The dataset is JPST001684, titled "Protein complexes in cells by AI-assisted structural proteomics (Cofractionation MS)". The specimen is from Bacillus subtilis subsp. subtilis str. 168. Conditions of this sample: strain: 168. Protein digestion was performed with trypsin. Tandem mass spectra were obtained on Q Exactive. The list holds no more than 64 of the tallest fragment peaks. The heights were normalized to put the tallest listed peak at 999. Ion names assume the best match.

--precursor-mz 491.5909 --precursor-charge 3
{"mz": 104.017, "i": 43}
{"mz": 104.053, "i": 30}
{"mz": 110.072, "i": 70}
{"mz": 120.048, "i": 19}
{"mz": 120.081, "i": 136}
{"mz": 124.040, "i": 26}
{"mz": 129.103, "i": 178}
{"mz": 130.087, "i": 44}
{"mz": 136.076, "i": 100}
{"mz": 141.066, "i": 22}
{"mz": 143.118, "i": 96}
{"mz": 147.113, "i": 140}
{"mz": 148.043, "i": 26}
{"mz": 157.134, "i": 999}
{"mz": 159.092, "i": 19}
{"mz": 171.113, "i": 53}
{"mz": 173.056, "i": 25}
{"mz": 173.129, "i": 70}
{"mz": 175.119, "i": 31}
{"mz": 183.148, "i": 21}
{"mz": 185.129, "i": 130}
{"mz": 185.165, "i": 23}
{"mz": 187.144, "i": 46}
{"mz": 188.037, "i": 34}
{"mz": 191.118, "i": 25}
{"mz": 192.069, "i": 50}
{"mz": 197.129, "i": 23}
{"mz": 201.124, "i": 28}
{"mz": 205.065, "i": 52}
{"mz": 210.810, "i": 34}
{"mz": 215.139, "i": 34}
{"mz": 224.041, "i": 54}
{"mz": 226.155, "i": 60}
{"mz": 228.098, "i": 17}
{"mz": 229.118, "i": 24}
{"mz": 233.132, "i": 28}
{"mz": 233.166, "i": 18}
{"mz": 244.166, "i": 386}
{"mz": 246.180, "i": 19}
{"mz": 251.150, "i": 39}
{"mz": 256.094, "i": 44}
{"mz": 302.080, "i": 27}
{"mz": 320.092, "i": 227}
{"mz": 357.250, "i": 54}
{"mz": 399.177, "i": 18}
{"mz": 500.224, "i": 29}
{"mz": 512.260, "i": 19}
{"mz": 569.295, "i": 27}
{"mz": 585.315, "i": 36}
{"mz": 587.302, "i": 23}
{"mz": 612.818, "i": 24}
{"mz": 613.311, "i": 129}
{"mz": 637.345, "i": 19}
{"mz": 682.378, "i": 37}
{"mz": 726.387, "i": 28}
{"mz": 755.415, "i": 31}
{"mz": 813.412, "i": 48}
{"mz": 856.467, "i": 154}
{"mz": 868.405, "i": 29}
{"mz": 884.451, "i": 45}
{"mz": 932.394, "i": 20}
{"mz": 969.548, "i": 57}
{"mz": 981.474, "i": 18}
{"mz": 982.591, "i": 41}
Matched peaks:
147.11	y1 +K
244.17	y2 +P
357.25	y3 +L
755.42	y6 +NFH
856.47	y7 +T
969.55	y8 +I
587.30	y10^2 +GM[Oxidation]
185.13	b2 +AI
129.10	y1-18
130.09	y1-17
226.16	y2-18
157.13	a2
173.06	int. DG
187.14	int. IT-28
197.13	int. IT-18
201.12	int. ID-28
205.07	int. GM[Oxidation]
215.14	int. IT
229.12	int. ID
251.15	int. HL
320.09	int. DGM[Oxidation]
399.18	int. NFH
500.22	int. TNFH
512.26	int. NFHL
104.05	imm(M)
110.07	imm(H)
120.08	imm(F)
Matches:
- AIDGM[Oxidation]ITNFHLPK	confident
PTMs: oxidation on M5; Molecular formula: C66H105N17O19S; Explained intensity: 69%; Protein: S-adenosylmethionine:tRNA ribosyltransferase-isomerase (queA, O32054); Precursor neutral mass: 1471.751 Da; Order taken from the database: A1-I2, G4-M5, N8-H10